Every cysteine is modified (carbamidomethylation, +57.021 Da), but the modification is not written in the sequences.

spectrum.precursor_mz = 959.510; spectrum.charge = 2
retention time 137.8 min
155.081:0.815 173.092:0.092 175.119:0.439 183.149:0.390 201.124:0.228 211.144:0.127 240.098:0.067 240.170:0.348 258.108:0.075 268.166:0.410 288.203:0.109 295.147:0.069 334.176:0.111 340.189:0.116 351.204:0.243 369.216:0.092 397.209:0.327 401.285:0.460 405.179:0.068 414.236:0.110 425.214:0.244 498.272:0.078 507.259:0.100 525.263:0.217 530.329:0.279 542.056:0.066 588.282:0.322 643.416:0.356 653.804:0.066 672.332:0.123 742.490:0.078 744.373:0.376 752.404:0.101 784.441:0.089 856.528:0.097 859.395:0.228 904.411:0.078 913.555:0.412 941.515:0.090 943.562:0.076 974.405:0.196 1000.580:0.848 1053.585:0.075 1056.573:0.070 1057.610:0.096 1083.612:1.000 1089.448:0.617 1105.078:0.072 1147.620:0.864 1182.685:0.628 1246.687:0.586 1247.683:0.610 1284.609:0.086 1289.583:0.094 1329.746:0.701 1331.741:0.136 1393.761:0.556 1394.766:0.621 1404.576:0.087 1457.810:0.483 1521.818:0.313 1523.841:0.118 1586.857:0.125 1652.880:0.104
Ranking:
  GPIEQFVM[+15.9949]SGNVLELLR (almost certain, 99%)
Formula: C85H140N22O26S; Calculated monoisotopic mass: 1917.0030 Da; Intensity explained: 75%; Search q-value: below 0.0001; Precursor neutral mass: 1917.005 Da; Order not shown by the fragments: G1-P2
Peak labels:
y10-CH4SO: 1083.612
y10: 1147.620
y9: 1000.580
b2: 155.081
y12-CH4SO: 1329.746
y11-CH4SO: 1182.685
y12 iso1: 1394.766
y11 iso1: 1247.683
y11: 1246.687
y12: 1393.761
y13-CH4SO: 1457.810
y3: 401.285
y1: 175.119
y8: 913.555
b3: 268.166
internal PI-CO: 183.149
y5: 643.416
a3: 240.170
b4: 397.209
y13: 1521.818
y4: 530.329
b5: 525.263
internal PI: 211.144
y14-CH4SO: 1586.857
b6: 672.332
internal PIE: 340.189
y2: 288.203
y13-H2O(2+): 752.404
b5-H2O: 507.259
y7: 856.528
a4: 369.216
y6: 742.490
internal EQ: 258.108
internal EQF: 405.179
internal EQ-H2O: 240.098

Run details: Sample conditions: organism: Bdellovibrio bacteriovorus; material: cells; extract: whole cell extract; method: Q Exactive, HCD, 120 min gradient. The proteins underwent trypsin digestion. Precursors were fragmented using HCD.